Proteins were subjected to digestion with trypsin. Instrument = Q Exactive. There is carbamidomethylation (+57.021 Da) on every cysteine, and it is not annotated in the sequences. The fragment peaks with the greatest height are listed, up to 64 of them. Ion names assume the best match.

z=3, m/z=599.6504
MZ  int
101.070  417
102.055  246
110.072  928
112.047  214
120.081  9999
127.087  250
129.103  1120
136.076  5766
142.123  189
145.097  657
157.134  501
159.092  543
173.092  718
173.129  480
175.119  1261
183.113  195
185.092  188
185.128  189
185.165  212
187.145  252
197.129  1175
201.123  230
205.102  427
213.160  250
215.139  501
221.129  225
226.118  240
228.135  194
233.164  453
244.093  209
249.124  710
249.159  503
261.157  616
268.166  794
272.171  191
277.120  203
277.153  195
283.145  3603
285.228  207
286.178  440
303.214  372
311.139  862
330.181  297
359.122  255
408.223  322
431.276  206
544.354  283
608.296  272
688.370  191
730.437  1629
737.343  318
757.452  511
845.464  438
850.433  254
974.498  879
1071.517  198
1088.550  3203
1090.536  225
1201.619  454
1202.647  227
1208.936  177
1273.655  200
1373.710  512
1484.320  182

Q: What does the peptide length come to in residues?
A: Residues: 14.

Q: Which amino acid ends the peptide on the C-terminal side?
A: Arginine, R.

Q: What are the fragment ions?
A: 101.070 [imm Q] | 102.055 [imm E] | 120.081 [imm F] | 136.076 [imm Y] | 145.097 [internal TA-CO] | 157.134 [internal AI-CO] | 159.092 [imm W] | 173.092 [internal TA] | 175.119 [y1] | 185.128 [internal AI] | 187.145 [internal IT-CO] | 197.129 [internal IT-H2O] | 215.139 [internal IT] | 228.135 [internal IN] | 244.093 [internal NE] | 249.159 [internal YI-CO] | 268.166 [internal ITA-H2O] | 277.153 [internal YI] | 283.145 [a2] | 286.178 [internal ITA] | 303.214 [y2] | 311.139 [b2] | 359.122 [internal NED] | 431.276 [y3] | 544.354 [y4] | 730.437 [y5] | 845.464 [y6] | 974.498 [y7] | 1071.517 [y8-NH3] | 1088.550 [y8] | 1373.710 [y11]

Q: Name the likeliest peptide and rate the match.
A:
  FYITAINEDWIQKR, probability 99%